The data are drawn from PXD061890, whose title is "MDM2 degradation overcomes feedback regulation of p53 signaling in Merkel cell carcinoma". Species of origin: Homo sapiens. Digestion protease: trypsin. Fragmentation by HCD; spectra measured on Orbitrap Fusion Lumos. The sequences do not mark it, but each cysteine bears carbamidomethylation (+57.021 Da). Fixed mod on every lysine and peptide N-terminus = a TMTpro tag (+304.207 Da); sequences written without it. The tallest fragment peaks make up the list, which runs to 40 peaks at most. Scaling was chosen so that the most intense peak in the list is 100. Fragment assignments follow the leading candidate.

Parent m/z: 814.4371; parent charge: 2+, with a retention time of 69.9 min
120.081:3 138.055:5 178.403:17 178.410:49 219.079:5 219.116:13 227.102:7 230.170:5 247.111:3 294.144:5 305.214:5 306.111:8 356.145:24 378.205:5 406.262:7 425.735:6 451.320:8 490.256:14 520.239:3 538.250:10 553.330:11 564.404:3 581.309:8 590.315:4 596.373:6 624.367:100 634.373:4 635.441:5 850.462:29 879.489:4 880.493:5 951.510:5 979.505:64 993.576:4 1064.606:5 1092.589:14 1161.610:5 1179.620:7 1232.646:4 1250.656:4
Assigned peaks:
378.21 y3
406.26 b1
553.33 b2
624.37 b3
850.46 b5
979.51 b6
1092.59 b7
1179.62 b8
1250.66 b9
1161.61 b8-H2O
1232.65 b9-H2O
596.37 a3
951.51 a6
219.08 int AM(+15.99)
219.12 int M(+15.99)V-CO
227.10 int PE
247.11 int M(+15.99)V
306.11 int SAM(+15.99)
356.15 int PEE
120.08 immonium F
305.21 intact tag
Assignment: TFAPEEISAM(+15.99)VL
Confidence in the match: highly likely
Explained intensity: 67%
Bond coverage: 8 of 11
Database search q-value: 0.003
Protein match: Endoplasmic reticulum chaperone BiP (HSPA5, P11021)
Position in protein: 139-150
Organism: Homo sapiens
Peptide ends: one end was not made by the enzyme